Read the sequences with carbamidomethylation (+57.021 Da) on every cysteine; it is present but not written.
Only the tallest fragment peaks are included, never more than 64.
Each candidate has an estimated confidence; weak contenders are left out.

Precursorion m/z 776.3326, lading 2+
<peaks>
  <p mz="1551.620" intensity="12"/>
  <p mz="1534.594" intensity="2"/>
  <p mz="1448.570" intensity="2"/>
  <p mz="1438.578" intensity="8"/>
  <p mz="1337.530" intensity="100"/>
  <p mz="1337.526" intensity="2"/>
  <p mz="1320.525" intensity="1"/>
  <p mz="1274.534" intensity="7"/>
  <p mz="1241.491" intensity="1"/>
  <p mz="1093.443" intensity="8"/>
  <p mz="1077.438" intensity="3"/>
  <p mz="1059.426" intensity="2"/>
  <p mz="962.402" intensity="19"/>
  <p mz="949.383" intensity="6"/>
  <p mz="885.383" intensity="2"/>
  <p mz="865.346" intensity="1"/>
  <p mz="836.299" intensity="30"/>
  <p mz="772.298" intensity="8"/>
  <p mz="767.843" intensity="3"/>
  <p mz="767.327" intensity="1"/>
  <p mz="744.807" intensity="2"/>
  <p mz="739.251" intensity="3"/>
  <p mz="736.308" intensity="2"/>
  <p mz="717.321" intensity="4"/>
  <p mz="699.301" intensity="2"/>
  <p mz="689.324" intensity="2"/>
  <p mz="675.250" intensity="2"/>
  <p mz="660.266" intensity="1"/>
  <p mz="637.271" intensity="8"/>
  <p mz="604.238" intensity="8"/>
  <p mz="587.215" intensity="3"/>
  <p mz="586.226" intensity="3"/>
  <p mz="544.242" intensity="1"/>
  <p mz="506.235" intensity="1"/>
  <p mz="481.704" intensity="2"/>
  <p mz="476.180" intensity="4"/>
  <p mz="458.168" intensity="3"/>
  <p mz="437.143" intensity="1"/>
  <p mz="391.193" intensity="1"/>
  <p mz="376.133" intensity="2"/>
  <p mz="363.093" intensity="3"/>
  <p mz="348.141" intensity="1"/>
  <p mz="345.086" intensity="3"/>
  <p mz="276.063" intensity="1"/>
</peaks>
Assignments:
internal PM[Oxidation]M 376.133
y3 391.193
y8^2+ 481.704
y11-18^2+ 660.266
y6 736.308
prec-18^2+ 767.327
y7 865.346
y8 962.402
y9 1093.443
y11 1337.530
y12 1438.578
Peptide: ITPM[Oxidation]MPETEDSER (prob. 0.98)
Calculated monoisotopic mass: 1550.6593 Da
Error: -5.5 ppm
Explained intensity: 51%
Backbone bonds with an ion: 7 of 12
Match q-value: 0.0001
Observed mass: 1550.651 Da
Residues whose order the peaks leave open: P3-M4, T8-D10, S11-R13

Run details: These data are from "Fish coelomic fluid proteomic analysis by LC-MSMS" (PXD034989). Peptides were produced with trypsin as the protease. Recorded on timsTOF Pro.